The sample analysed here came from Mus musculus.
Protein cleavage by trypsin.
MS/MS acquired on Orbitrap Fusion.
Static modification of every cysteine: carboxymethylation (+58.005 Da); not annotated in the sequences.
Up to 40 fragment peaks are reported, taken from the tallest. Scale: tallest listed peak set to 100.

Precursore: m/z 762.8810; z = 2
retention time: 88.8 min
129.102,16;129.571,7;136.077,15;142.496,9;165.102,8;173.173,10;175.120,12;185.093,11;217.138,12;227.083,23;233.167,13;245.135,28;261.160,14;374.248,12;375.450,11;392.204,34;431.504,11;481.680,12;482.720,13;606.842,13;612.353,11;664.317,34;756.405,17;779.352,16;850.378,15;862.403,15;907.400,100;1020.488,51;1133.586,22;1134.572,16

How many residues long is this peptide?
The peptide is 14 residues long.

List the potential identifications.
MLFLLGADGGCITR (0.99)

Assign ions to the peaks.
175.120 → y1
217.138 → a2
233.167 → internal-LF-CO
245.135 → b2
261.160 → internal-LF
374.248 → internal-LFL
392.204 → b3
664.317 → y6
779.352 → y7
850.378 → y8
907.400 → y9
1020.488 → y10